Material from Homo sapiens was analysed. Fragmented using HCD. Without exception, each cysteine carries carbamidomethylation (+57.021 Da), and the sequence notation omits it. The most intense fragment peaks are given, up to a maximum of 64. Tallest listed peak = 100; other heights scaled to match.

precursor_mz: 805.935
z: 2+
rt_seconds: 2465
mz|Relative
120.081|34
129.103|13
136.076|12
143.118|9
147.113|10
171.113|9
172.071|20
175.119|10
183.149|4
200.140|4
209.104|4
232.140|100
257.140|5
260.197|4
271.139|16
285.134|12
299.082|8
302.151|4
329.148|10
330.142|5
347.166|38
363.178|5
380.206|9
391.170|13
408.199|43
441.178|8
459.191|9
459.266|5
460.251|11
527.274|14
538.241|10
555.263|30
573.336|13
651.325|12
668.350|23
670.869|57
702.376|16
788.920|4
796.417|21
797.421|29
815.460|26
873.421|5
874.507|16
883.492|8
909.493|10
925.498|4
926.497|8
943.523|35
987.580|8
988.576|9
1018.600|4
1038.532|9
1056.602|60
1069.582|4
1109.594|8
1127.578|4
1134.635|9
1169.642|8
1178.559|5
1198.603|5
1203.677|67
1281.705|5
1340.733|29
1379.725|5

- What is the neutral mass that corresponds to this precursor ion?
  1609.855 Da, where the mass equals 2 times (m/z − 1.00728).

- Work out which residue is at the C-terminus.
  That is arginine (R).

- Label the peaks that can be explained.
  175.12 is y1; 232.14 is y2; 347.17 is y3; 460.25 is y4; 573.34 is y5; 702.38 is y6; 815.46 is y7; 943.52 is y8; 1056.60 is y9; 1203.68 is y10; 1340.73 is y11; 670.87 is y11^2; 172.07 is b2; 271.14 is b3; 408.20 is b4; 555.26 is b5; 668.35 is b6; 796.42 is b7; 909.49 is b8; 1038.53 is b9; 1379.73 is b12; 330.14 is y3-17; 926.50 is y8-17; 391.17 is b4-17; 538.24 is b5-17; 651.33 is b6-17; 380.21 is a4; 527.27 is a5; 797.42 is parent-17^2; 257.14 is internal-HF-28; 285.13 is internal-HF; 120.08 is imm F

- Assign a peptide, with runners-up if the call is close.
  NGVHFLQLELIN[Deamidated]GR
Est. probability: 0.99